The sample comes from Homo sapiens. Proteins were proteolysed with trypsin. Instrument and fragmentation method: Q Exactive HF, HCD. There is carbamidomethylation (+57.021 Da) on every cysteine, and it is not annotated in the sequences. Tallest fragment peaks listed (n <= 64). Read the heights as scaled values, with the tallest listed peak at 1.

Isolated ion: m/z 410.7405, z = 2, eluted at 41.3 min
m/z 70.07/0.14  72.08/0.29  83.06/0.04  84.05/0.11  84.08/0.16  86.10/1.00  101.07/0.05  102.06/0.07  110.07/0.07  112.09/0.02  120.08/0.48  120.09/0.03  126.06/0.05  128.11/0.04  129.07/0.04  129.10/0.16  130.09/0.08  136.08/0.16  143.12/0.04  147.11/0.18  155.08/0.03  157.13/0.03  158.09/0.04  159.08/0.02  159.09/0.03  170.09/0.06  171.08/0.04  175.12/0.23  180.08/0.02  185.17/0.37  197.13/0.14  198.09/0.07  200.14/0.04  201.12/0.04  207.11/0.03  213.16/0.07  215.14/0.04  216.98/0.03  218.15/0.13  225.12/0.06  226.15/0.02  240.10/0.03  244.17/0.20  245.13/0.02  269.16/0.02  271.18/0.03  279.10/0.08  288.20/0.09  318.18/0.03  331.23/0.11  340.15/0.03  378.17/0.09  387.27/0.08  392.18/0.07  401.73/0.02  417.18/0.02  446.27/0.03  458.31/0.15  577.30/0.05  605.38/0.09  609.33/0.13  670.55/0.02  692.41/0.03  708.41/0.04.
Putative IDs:
1. QSFAVLR - 0.90
Mods: none
Error: +7.5 ppm
Backbone bonds with an ion: 6 of 6
Source protein: Protein phosphatase Slingshot homolog 3 (SSH3, Q8TE77)
Position in protein: 36-42
Organism: Homo sapiens
Precursor neutral mass: 819.466 Da
Order not shown by the fragments: none
Assigned peaks:
m/z 70.07/0.14[none]  72.08/0.29[imm. V]  83.06/0.04[none]  84.05/0.11[imm. Q-NH3]  84.08/0.16[none]  86.10/1.00[imm. L/I]  101.07/0.05[a1]  102.06/0.07[none]  110.07/0.07[none]  112.09/0.02[imm. R-NH3]  120.08/0.48[imm. F]  120.09/0.03[none]  126.06/0.05[none]  128.11/0.04[none]  129.07/0.04[none]  129.10/0.16[none]  130.09/0.08[none]  136.08/0.16[none]  143.12/0.04[none]  147.11/0.18[none]  155.08/0.03[none]  157.13/0.03[none]  158.09/0.04[y1-NH3]  159.08/0.02[none]  159.09/0.03[none]  170.09/0.06[none]  171.08/0.04[none]  175.12/0.23[y1]  180.08/0.02[none]  185.17/0.37[int(VL-CO)]  197.13/0.14[none]  198.09/0.07[b2-H2O]  200.14/0.04[none]  201.12/0.04[none]  207.11/0.03[none]  213.16/0.07[int(VL)]  215.14/0.04[none]  216.98/0.03[none]  218.15/0.13[none]  225.12/0.06[none]  226.15/0.02[none]  240.10/0.03[none]  244.17/0.20[none]  245.13/0.02[none]  269.16/0.02[none]  271.18/0.03[y2-NH3]  279.10/0.08[none]  288.20/0.09[y2]  318.18/0.03[int(FAV)]  331.23/0.11[none]  340.15/0.03[none]  378.17/0.09[none]  387.27/0.08[y3]  392.18/0.07[none]  401.73/0.02[precursor-H2O++]  417.18/0.02[b4-NH3]  446.27/0.03[none]  458.31/0.15[y4]  577.30/0.05[none]  605.38/0.09[y5]  609.33/0.13[none]  670.55/0.02[none]  692.41/0.03[y6]  708.41/0.04[none].